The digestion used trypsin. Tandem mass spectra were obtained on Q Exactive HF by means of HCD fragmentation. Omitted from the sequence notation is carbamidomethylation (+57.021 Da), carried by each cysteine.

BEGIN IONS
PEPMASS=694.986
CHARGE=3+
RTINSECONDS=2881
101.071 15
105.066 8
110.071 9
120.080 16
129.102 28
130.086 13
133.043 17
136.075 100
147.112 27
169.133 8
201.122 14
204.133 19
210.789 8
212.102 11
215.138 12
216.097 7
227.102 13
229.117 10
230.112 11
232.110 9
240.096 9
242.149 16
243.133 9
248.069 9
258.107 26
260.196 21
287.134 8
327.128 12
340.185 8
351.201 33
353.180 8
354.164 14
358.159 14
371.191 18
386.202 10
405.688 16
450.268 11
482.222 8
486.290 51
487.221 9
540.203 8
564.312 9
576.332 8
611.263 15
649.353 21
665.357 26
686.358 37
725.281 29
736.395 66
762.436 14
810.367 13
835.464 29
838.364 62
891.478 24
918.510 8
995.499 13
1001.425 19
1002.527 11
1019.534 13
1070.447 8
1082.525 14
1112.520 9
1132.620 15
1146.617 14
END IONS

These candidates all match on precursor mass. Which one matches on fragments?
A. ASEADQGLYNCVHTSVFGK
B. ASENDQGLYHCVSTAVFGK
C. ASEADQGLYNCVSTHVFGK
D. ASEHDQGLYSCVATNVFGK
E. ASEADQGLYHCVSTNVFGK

D

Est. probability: 0.99
Annotated peaks: 147.112 = y1 | 204.133 = y2 | 351.201 = y3 | 450.268 = y4 | 564.312 = y5 | 665.357 = y6 | 736.395 = y7 | 835.464 = y8 | 995.499 = y9 | 1082.525 = y10 | 540.203 = b5 | 725.281 = b7 | 838.364 = b8 | 1001.425 = b9 | 129.102 = y1-H2O | 130.086 = y1-NH3 | 1070.447 = b10-H2O | 810.367 = a8 | 216.097 = int. TN | 248.069 = int. SC | 287.134 = int. ATN | 386.202 = int. VATN | 101.071 = imm Q | 110.071 = imm H | 120.080 = imm F | 133.043 = imm C(cam) | 136.075 = imm Y